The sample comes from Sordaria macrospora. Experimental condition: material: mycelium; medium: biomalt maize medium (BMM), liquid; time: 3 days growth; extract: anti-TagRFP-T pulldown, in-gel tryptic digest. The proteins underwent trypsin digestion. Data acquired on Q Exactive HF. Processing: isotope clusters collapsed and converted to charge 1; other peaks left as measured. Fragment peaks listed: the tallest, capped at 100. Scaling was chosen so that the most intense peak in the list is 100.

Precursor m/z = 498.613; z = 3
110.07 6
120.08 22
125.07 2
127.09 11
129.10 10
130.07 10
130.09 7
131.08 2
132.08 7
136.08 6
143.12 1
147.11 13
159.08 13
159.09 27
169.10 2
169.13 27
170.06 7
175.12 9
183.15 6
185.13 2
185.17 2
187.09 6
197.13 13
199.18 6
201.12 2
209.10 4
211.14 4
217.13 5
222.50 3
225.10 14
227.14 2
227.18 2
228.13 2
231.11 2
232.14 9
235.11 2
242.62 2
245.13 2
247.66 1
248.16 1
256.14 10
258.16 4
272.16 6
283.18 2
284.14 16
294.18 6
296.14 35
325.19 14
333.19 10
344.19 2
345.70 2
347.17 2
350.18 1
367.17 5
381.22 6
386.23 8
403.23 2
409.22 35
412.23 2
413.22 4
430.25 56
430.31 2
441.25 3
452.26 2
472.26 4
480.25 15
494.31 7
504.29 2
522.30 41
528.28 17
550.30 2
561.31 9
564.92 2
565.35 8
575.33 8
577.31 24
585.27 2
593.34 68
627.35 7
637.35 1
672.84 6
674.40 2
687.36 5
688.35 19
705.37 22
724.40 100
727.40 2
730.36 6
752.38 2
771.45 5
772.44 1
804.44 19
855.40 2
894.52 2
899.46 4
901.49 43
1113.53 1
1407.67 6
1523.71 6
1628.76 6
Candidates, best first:
- SHALLAPVQFPWK - high, 99%
Monoisotopic mass: 1492.8191 Da; Backbone bonds with an ion: 11 of 12; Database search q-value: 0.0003; Protein match: Rhodanese domain-containing protein (SMACR_09686, A0A8S8ZGX2); Protein positions: 233-245; Neutral mass: 1492.817 Da; Order not fixed by the main ion series: S1-H2
Peaks accounted for:
593.34 b6+
430.25 y3+
901.49 y7+
522.30 b5+
409.22 b4+
296.14 b3+
169.13 int PV-CO
159.09 imm(W)
577.31 y4+
120.08 imm(F)
705.37 y5+
804.44 y6+
688.35 y5-NH3+
325.19 int PVQ
225.10 b2+
197.13 int PV
147.11 y1+
333.19 y2+
129.10 y1-H2O+
386.23 b8-H2O++
565.35 a6+
575.33 b6-H2O+
130.09 y1-NH3+
494.31 a5+
199.18 int LL-CO
110.07 imm(H)
381.22 a4+
217.13 int FP-CO
771.45 b8-H2O+
472.26 int PVQF
413.22 y3-NH3+
209.10 int HA
504.29 b5-H2O+
228.13 int VQ
345.70 b7++
245.13 int FP
185.13 int AL
227.18 int LL
169.10 int AP